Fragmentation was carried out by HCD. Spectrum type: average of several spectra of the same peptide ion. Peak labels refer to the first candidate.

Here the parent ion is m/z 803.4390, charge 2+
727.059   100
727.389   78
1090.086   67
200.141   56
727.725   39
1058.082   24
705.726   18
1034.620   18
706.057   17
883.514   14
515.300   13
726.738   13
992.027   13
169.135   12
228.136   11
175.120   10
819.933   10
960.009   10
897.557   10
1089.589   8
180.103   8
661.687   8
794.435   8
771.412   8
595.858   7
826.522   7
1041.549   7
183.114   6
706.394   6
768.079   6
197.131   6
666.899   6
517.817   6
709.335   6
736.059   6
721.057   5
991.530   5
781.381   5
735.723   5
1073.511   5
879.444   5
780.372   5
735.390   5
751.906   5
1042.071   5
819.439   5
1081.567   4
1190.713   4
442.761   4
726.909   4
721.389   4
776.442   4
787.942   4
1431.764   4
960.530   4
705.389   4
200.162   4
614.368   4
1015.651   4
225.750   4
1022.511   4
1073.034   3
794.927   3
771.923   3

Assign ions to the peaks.
- 175.120: y1
- 515.300: y4
- 517.817: y9^2
- 595.858: y11^2
- 614.368: y5
- 666.899: y13^2
- 709.335: b8
- 780.372: b9
- 794.435: precursor-H2O^2
- 794.927: precursor-NH3^2
- 826.522: y7
- 879.444: b10
- 897.557: y8
- 1034.620: y9
- 1190.713: y11
- 1431.764: b15

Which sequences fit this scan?
SADAAGVHAVIVPKDR
ID confidence: 99%

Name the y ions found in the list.
y1, y4, y5, y7, y8, y9, y11 and y13.

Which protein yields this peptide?
23S rRNA (guanosine-2'-O-)-methyltransferase RlmB (rlmB, P63177), residues 115 to 130.

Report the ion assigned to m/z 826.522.
m/z 826.522, ion y7, the last 7 residues (VIVPKDR), charge 1+.